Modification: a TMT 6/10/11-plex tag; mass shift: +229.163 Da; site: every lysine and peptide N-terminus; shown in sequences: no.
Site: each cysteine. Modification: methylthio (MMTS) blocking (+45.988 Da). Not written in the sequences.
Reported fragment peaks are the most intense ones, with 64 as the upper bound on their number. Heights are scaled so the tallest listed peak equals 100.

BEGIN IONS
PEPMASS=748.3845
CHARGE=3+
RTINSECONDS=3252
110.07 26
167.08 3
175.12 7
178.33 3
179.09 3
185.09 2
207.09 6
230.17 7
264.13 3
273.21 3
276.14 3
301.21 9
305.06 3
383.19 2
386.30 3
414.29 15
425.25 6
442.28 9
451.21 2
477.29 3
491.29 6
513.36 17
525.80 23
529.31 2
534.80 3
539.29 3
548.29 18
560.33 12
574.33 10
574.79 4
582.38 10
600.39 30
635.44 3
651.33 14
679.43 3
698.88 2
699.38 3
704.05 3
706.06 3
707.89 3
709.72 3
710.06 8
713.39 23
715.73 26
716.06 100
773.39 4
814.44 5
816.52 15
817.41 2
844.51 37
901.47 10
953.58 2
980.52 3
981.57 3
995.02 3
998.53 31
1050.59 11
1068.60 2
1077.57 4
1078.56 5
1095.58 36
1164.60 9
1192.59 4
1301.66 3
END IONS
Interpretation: AIVSPFHS[Phospho]PPSTPSSPGIR - secure, 99%
Modifications: phosphorylation on S8
Elemental formula: C95[13C]4H157N25[15N]O31P
Intensity explained: 72%
Backbone bonds with an ion: 14 of 18
From protein: CapZ-interacting protein (Rcsd1, Q3UZA1)
Protein positions: 113-131
Species: Mus musculus
Precursor neutral mass: 2242.132 Da
Peak labels: y1 = 175.12, y4 = 442.28, y5 = 529.31, y7 = 713.39, y8 = 814.44, y9 = 901.47, y10 = 998.53, y11 = 1095.58, y11++ = 548.29, b1 = 301.21, b2 = 414.29, b3 = 513.36, b4 = 600.39, b6 = 844.51, b7 = 981.57, b7++ = 491.29, b8++ = 574.79, y4-NH3 = 425.25, y10-H2O = 980.52, y11-H2O = 1077.57, y11-H2O++ = 539.29, y12-H3PO4 = 1164.60, y13-H3PO4 = 1301.66, y13-H3PO4++ = 651.33, y15-H3PO4++ = 773.39, b4-H2O = 582.38, b5-H2O = 679.43, b8-H3PO4 = 1050.59, b8-H3PO4++ = 525.80, b9-H3PO4++ = 574.33, a1 = 273.21, a2 = 386.30, a6 = 816.52, a7 = 953.58, prec-H3PO4+++ = 715.73, int SP-H2O = 167.08, int SP = 185.09, int HS[Phospho] = 305.06, int PPST = 383.19, imm. H = 110.07, cleaved tag = 230.17, y11-H2O 13C = 1078.56

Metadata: Sample species: Mus musculus. Sample conditions: strain: C57BL/6J; material: quadriceps muscle; extract: TiO2 phosphopeptide enrichment (acetyl-lysine flow-through); sex: female; mixed groups: young, aged, aged + Corylin, pooled reference. Protein cleavage by trypsin. What were the spectra measured on? Orbitrap Fusion Lumos.